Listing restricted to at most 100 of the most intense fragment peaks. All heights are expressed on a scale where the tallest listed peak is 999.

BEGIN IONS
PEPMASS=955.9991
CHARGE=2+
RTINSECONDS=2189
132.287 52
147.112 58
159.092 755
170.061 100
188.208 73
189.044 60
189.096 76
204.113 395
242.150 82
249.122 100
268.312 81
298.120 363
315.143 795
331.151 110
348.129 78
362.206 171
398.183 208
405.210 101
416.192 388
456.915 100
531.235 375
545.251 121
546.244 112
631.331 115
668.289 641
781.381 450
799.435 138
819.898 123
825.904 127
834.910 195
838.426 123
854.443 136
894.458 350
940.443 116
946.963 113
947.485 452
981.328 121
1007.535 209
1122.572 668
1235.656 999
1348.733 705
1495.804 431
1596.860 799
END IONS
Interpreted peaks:
y1: 147.11
Imm-W: 159.09
internal TF: 249.12
b2-NH3: 298.12
b2: 315.14
internal TFI: 362.21
b3-H2O: 398.18
b3: 416.19
y4: 531.24
b4-H2O: 545.25
b4-NH3: 546.24
y5: 668.29
y6: 781.38
y14-NH3++: 854.44
y7: 894.46
p-NH3++: 947.49
y8: 1007.54
y9: 1122.57
y10: 1235.66
y11: 1348.73
y12: 1495.80
y13: 1596.86
Match: WQTFIIDLLLHC[Carbamidomethyl]HSK (confidence 99%)
Calculated mass: 1909.9873 Da
Precursor mass error: -1.9 ppm
Backbone bonds with an ion: 11 of 14
Protein match: Ubiquitin carboxyl-terminal hydrolase 9X (USP9X, Q93008)
Measured neutral mass: 1909.984 Da
Stretches of unproven order: W1-Q2, C12-S14

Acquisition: Organism(s): Homo sapiens. The sample: run type: fraction series; strain: Hep3B; material: cells; health: hepatocellular carcinoma; method: Q Exactive, data-dependent LC-MS/MS; fraction: fraction 23. Which fragmentation method? HCD.